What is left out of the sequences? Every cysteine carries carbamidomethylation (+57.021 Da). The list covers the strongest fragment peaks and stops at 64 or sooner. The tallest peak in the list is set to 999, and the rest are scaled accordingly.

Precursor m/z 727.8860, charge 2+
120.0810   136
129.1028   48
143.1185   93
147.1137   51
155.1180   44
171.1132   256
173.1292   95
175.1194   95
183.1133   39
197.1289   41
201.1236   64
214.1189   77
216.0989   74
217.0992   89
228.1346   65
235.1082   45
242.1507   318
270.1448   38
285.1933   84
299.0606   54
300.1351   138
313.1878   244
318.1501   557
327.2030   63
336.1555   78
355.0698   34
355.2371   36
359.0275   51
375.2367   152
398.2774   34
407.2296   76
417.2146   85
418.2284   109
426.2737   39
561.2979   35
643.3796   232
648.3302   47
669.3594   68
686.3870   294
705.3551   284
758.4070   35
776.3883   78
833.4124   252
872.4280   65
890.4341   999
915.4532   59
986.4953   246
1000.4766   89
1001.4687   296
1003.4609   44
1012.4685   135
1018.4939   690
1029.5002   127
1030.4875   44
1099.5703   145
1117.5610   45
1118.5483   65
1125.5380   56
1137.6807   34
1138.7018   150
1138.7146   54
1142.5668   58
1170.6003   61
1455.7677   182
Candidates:
1) VAAAINNDPK[Carbamyl]VGDK | highly likely
PTMs: carbamylation on K10
Elemental formula: C61H103N19O22
Matched intensity: 26%
Cleavages seen: 8 of 13
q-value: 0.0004
Observed mass: 1453.757 Da
Order taken from the database: V1-A2, N7-D8, P9-K10, V11-D13
Ion assignments: 147.11 (y1); 418.23 (y4); 686.39 (y6); 915.45 (y8); 1029.50 (y9); 1142.57 (y10); 171.11 (b2); 242.15 (b3); 313.19 (b4); 426.27 (b5); 129.10 (y1-H2O); 669.36 (y6-NH3); 1012.47 (y9-NH3); 1125.54 (y10-NH3); 143.12 (a2); 285.19 (a4); 398.28 (a5); 214.12 (int AAA); 327.20 (int AAAI)

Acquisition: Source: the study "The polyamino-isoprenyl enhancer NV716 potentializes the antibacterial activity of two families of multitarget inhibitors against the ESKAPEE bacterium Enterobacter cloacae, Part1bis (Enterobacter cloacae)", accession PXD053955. The sample was taken from Enterobacter cloacae. The sample: strain: ATCC 23355; material: cell lysate; extract: streptavidin enrichment of click-labelled proteins. Cleavage enzyme: trypsin. Data acquired on Q Exactive Plus. Peaks come from MaxQuant's processed lists, in which most multiply charged fragments are given as 1+.